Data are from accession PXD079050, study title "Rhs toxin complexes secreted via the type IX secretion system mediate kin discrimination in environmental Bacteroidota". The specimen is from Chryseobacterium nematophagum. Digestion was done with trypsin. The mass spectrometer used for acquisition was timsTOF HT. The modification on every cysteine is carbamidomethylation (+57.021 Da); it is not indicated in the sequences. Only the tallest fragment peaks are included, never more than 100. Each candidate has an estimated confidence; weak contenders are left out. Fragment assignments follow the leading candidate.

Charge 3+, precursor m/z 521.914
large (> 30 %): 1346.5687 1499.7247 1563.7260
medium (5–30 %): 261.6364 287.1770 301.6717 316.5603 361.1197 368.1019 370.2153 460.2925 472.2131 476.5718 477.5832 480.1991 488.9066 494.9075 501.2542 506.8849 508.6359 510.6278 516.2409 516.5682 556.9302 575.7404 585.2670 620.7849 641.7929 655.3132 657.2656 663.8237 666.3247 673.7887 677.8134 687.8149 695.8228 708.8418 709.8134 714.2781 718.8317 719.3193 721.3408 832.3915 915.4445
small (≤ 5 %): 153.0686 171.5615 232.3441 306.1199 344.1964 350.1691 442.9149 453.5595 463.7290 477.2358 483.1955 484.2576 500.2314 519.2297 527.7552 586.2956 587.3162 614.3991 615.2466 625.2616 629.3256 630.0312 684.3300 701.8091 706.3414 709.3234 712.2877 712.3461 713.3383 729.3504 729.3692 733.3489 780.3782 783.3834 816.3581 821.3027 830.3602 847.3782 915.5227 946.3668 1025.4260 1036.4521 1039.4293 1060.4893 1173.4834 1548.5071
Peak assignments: 287.1770 [a(3)+], 301.6717 [y(5)++], 516.2409 [prec-NH3+++], 575.7404 [y(10)++], 673.7887 [b(12)++], 709.3234 [b(13)++], 830.3602 [b(8)-NH3+], 832.3915 [y(7)+], 847.3782 [b(8)+], 1036.4521 [y(9)+], 1346.5687 [b(12)+], 1563.7260 [prec+]
Assignment: RGTVNGM[+15.9949]DDRNNAK [good]
PTMs: oxidation on M7
Formula: C59H102N24O24S
Explained intensity: 33%
Species: Chryseobacterium nematophagum
Precursor neutral mass: 1562.720 Da
Residues whose order the peaks leave open: R1-V4, G6-M7, R10-N12